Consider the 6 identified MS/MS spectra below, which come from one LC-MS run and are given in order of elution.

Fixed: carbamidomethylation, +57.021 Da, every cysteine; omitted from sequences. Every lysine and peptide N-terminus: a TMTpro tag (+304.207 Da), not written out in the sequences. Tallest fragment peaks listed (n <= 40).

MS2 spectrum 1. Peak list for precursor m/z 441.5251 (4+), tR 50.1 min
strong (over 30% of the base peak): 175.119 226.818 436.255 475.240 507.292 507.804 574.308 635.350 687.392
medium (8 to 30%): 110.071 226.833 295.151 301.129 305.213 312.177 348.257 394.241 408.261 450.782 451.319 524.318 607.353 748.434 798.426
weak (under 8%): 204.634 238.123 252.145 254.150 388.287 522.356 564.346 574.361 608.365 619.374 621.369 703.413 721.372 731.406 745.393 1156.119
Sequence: RPTQLNLNAK [90%]
Identified fragments:
mz,ion
305.213,cleaved tag
394.241,b4^2
450.782,b5^2
451.319,y1
507.804,b6^2
522.356,y2
564.346,b7^2
619.374,y3-NH3
621.369,b8^2
Likely also present: MAQIVYHR [z=3] - y1 175.119, y2 312.177, y3 475.240, b2 507.292, y4 574.308, b3 635.350, y5 687.392, b4 748.434

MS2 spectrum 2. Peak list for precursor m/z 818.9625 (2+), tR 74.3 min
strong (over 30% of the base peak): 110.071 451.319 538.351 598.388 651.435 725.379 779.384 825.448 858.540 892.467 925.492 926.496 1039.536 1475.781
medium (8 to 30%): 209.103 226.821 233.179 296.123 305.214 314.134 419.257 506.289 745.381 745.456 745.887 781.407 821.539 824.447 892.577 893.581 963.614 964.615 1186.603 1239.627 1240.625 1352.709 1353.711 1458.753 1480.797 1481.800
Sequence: NSSADLFFK [99%]
Identified fragments:
mz,ion
305.214,cleaved tag
419.257,b1
451.319,y1
506.289,b2
598.388,y2
745.456,y3
779.384,b5
858.540,y4
892.467,b6
1039.536,b7
1186.603,b8
Likely also present: FSGEVTPESLHAAGLISK [z=3] - y2 538.351, y3 651.435, b4 725.379, y5 821.539, b5 824.447, y6 892.577, b6 925.492, y7 963.614

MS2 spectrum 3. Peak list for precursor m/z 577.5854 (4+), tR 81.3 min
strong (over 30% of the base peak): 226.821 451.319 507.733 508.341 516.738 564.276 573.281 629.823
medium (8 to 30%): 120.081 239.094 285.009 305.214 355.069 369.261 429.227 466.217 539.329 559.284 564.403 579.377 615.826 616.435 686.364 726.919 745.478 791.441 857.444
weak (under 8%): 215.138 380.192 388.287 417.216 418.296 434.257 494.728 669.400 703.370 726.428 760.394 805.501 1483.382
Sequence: EMHGGDTIIILGTTLK [99%]
Identified fragments:
mz,ion
215.138,int. TI
305.214,cleaved tag
380.192,b4^2
434.257,b1
451.319,y1
466.217,b6^2
507.733,b7-H2O^2
516.738,b7^2
564.276,b8-H2O^2
564.403,y2
573.281,b8^2
629.823,b9^2
686.364,b10^2
805.501,y5-H2O

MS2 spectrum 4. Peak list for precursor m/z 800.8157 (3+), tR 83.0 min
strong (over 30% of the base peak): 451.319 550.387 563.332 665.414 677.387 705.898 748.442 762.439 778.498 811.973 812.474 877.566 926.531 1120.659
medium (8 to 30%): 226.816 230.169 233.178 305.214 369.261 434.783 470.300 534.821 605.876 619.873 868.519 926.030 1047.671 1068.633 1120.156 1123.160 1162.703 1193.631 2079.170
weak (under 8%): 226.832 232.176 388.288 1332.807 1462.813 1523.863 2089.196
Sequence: KMAEGIDGLVLDVK [99%]
Identified fragments:
mz,ion
305.214,cleaved tag
369.261,b1^2
434.783,b2^2
451.319,y1
470.300,b3^2
534.821,b4^2
550.387,y2
563.332,b5^2
619.873,b6^2
665.414,y3
677.387,b7^2
705.898,b8^2
762.439,b9^2
778.498,y4
811.973,b10^2
812.474,b10^2 M+1
868.519,b11^2
877.566,y5
926.030,b12^2
926.531,b12^2 M+1
1047.671,y7
1068.633,b4
1162.703,y8
1332.807,y10
1523.863,b9

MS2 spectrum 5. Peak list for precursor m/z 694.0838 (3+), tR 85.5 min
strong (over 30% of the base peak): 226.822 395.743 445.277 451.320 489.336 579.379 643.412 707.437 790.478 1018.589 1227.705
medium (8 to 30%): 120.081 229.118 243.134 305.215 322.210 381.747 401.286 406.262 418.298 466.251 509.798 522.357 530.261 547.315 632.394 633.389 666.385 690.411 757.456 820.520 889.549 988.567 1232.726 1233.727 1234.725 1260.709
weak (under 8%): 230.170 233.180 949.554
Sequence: LAPGFVELEIQGAK [99%]
Identified fragments:
mz,ion
120.081,Imm-F
229.118,int. VE
243.134,int. EL
305.215,cleaved tag
418.298,b1
451.320,y1
489.336,b2
522.357,y2
530.261,int. PGFVE
579.379,y3
643.412,b4
690.411,y4-NH3
707.437,y4
790.478,b5
820.520,y5
889.549,b6
949.554,y6
1018.589,b7
1232.726,a9
1233.727,a9 M+1
1234.725,a9 M+2
1260.709,b9
Likely also present: VLDQLDLLR [z=2] - y3 401.286, b3 632.394, y6 757.456, b6 988.567

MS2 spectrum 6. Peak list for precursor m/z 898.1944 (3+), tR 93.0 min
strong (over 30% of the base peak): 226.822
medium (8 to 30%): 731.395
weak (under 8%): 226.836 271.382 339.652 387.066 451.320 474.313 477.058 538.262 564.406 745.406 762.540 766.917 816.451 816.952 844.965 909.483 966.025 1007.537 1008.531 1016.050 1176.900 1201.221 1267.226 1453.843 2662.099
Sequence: VDTGRVDSVLDAVGELVVLK [90%]
Identified fragments:
mz,ion
451.320,y1
564.406,y2
731.395,b11^2
762.540,y4
766.917,b12^2
816.451,b13^2
816.952,b13^2 M+1
844.965,b14^2
909.483,b15^2
966.025,b16^2

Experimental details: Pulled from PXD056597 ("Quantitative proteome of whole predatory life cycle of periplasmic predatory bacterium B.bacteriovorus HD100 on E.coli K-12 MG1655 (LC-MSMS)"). Source species: Bdellovibrio bacteriovorus HD100. Experimental condition: strain: HD100 and K-12 MG1655; material: cell pellet; genotype: wild type; medium: Ca/HEPES buffer. Enzyme: trypsin. The peptides were measured on Orbitrap Fusion Lumos.